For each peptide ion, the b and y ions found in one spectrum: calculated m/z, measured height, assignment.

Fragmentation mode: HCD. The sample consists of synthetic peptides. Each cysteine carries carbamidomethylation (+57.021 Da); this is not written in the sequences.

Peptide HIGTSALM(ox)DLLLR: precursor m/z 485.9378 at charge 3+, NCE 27
175.119 10 y1
251.150 12 b2
257.689 1 y4^2+
284.148 2 b6^2+
288.203 16 y2
308.172 1 b3
340.690 8 b7^2+
388.720 14 y6^2+
401.287 41 y3
409.219 3 b4
414.208 7 b8^2+
445.262 13 y7^2+
471.721 6 b9^2+
496.251 11 b5
514.371 26 y4
528.263 1 b10^2+
567.289 100 b6
629.398 84 y5
680.373 57 b7
776.433 58 y6
827.408 2 b8
889.518 5 y7
942.435 12 b9
1055.519 2 b10
1168.603 1 b11

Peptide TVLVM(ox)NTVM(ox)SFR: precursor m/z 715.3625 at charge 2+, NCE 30
175.119 39 y1
201.123 100 b2
314.207 74 b3
322.187 10 y2
409.219 13 y3
413.276 13 b4
509.228 45 y8^2+
556.255 13 y4
558.762 32 y9^2+
615.305 12 y10^2+
655.323 23 y5
756.371 25 y6
870.414 64 y7
1017.449 96 y8
1116.518 35 y9
1229.602 15 y10

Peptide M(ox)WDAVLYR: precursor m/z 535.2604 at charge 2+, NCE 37
175.119 39 y1
334.122 12 b2
338.182 18 y2
449.149 10 b3
451.266 35 y3
520.186 3 b4
550.335 28 y4
621.372 91 y5
736.399 100 y6
922.478 19 y7